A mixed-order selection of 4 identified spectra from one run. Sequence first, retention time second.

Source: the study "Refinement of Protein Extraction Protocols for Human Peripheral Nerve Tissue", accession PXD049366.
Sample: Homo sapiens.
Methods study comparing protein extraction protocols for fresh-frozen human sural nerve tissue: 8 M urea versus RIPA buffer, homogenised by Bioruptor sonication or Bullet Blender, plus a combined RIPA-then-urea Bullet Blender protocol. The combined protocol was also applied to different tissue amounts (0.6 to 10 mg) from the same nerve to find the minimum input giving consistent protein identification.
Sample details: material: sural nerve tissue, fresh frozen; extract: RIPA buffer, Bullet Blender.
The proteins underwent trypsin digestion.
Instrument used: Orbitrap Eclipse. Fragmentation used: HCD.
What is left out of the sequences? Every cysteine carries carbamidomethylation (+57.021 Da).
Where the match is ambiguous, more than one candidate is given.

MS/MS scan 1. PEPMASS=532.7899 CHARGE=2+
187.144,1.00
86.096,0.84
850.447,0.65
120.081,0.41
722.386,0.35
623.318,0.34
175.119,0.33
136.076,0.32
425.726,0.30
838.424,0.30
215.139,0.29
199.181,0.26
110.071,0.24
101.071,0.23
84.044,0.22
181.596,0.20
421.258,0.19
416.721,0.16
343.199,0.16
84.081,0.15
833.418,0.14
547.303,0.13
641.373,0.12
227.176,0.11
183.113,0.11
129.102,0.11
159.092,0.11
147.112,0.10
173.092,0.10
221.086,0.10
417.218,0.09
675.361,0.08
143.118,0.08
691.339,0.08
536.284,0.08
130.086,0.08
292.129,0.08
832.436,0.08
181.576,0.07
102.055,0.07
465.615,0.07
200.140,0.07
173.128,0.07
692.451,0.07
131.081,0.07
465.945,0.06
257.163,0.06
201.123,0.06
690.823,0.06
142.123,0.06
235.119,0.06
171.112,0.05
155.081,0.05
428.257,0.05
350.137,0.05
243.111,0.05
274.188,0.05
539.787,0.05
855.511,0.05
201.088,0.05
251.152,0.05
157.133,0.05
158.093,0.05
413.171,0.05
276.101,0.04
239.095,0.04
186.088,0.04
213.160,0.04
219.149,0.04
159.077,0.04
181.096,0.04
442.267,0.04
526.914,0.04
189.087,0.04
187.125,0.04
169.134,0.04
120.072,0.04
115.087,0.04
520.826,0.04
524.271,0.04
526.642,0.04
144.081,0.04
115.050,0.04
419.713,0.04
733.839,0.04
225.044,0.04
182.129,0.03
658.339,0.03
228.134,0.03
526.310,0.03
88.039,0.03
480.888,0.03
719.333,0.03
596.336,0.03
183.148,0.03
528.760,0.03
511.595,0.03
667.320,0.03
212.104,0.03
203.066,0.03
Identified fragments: y1 +R 175.119; y2 +V 274.188; y3 +F 421.258; y4 +D 536.284; y5 +S 623.318; y6 +V 722.386; y7 +Q 850.447; y7 2+ 425.726; b2 +TI 215.139; b3 +Q 343.199; b4 +V 442.267; y1-NH3 158.093; y2-NH3 257.163; y7-H2O 832.436; y7-NH3 833.418; y7-H2O 2+ 416.721; y7-NH3 2+ 417.218; a2 187.144; int(QV-CO) 200.140; int(SD) 203.066; int(QV) 228.134; int(SDF) 350.137; immonium Q-NH3 84.044; immonium L/I 86.096; immonium D 88.039; immonium Q 101.071; immonium F 120.081
Peptide: TIQVSDFVR - confident
Elution time: 72.1 minutes

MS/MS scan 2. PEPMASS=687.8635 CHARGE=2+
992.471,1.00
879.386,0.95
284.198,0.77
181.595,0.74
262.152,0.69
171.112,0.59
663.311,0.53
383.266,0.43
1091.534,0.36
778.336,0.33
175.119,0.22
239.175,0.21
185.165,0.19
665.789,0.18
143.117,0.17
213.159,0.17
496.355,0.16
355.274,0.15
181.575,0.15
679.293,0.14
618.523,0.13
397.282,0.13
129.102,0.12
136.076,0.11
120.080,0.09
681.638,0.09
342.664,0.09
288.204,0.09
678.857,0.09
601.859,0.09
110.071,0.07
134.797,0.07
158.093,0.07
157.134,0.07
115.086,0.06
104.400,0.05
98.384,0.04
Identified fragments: y1 +R 175.119; y2 +S 262.152; y6 663.311; y7 +D 778.336; y8 +T 879.386; y9 +I 992.471; y10 +V 1091.534; b2 +VA 171.112; b3 +L 284.198; b4 +V 383.266; b5 +I 496.355; y1-NH3 158.093; a2 143.117; a4 355.274; p-H2O 2+ 678.857; int(LV-CO) 185.165; int(LV) 213.159; int(ALVI) 397.282
Peptide: VALVITDGQTDSR - confident
Elution time: 58.1 minutes

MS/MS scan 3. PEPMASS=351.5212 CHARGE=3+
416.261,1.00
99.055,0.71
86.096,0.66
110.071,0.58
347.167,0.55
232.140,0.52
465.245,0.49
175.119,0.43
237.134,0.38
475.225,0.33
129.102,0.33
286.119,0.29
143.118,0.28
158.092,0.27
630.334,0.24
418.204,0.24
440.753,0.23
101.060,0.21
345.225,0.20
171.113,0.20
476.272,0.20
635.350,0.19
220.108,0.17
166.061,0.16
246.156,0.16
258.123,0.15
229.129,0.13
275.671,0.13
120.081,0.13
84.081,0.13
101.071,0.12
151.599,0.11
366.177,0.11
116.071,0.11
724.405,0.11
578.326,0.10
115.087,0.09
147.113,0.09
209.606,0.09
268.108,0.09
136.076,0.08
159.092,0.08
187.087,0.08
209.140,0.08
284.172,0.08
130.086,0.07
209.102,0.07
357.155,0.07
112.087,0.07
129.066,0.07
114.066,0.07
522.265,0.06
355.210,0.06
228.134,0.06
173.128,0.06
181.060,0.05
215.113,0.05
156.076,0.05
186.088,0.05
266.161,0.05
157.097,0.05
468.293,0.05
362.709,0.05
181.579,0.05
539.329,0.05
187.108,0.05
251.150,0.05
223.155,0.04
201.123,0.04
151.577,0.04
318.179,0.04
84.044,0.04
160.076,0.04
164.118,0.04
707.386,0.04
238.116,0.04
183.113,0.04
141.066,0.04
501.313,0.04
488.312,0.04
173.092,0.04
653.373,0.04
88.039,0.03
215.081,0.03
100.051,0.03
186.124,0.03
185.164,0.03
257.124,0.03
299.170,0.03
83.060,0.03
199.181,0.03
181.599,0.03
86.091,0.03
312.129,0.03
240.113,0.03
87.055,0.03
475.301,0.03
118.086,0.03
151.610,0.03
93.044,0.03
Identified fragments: y1 +R 175.119; y2 +G 232.140; y3 +D 347.167; y4 +A 418.204; y4 2+ 209.606; y5 +G 475.225; y5 2+ 238.116; b2 +VH 237.134; b4 +ID 465.245; b5 +I 578.326; b6 +G 635.350; b6 2+ 318.179; y1-NH3 158.092; y2-NH3 215.113; a2 209.140; int(HID) 366.177; immonium L/I 86.096; immonium D 88.039; immonium H 110.071; immonium R-NH3 112.087
Peptide: VHIDIGADGR - confident
Elution time: 38.7 minutes

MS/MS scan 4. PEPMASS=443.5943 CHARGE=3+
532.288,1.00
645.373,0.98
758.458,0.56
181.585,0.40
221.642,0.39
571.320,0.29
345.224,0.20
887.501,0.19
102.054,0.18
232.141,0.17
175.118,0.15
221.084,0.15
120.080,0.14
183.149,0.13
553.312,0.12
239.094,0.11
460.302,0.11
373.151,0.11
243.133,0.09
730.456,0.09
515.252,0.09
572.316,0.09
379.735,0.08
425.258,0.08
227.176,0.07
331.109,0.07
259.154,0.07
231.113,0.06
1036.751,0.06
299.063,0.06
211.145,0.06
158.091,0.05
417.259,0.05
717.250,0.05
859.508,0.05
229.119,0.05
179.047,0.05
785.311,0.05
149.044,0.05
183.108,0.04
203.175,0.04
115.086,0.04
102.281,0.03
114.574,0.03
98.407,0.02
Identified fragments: y1 +R 175.118; y2 +G 232.141; y3 +L 345.224; y4 2+ +P 221.642; y5 +E 571.320; b3 +RFL 417.259; b4 +D 532.288; b5 +L 645.373; b6 +L 758.458; b6 2+ 379.735; b7 +E 887.501; y1-NH3 158.091; y5-H2O 553.312; a7 859.508; int(PL-CO) 183.149; int(PL) 211.145; int(LL) 227.176; int(LD) 229.119; int(LE) 243.133; immonium E 102.054; immonium F 120.080
Peptide: RFLDLLEPLGR - confident
Elution time: 99.7 minutes